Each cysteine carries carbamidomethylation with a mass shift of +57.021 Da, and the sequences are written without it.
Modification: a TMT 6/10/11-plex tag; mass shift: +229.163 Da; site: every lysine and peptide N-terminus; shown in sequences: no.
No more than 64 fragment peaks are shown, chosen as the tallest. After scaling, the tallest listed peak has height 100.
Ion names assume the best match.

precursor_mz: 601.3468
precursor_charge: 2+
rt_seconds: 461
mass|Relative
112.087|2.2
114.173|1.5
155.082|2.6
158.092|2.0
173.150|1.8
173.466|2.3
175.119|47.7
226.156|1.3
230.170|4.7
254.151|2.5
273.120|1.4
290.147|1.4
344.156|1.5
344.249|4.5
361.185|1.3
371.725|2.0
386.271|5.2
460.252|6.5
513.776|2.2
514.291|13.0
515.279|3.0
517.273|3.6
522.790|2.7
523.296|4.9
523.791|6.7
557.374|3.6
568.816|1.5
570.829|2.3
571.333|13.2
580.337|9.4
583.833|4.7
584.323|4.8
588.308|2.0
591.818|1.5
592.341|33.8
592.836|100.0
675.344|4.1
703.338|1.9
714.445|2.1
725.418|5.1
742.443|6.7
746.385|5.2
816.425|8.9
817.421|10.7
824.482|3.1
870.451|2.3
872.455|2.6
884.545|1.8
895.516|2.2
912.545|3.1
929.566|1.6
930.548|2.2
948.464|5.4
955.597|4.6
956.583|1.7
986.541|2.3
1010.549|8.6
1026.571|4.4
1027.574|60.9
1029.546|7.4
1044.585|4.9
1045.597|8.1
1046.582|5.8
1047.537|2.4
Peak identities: 112.09 imm(R-NH3) | 158.09 y1-NH3 | 175.12 y1 | 230.17 cleaved tag | 273.12 y2-NH3 | 290.15 y2 | 344.16 y3-NH3 | 361.19 y3 | 371.73 b4++ | 386.27 b1 | 460.25 y4 | 514.29 b7++ | 592.34 precursor-H2O++ | 592.84 precursor-NH3++ | 703.34 y6 | 714.45 a4 | 725.42 b4-NH3 | 742.44 b4 | 816.43 y7 | 824.48 b5-NH3 | 895.52 b6-NH3 | 912.55 b6 | 1010.55 b7-NH3 | 1027.57 b7
Putative peptide: RLNEVADR - very high
Modified residues: only the fixed ones; Formula: C47[13C]4H89N16[15N]O16; Calculated monoisotopic mass: 1200.6778 Da; Precursor mass error: +1.1 ppm; Matched intensity: 67%; Order not shown by the fragments: N3-E4

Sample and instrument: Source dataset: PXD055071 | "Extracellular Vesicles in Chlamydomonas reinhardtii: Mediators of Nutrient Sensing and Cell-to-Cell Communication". Organism(s): Chlamydomonas reinhardtii. Digestion of the proteins employed trypsin. These are HCD spectra acquired on Orbitrap Fusion.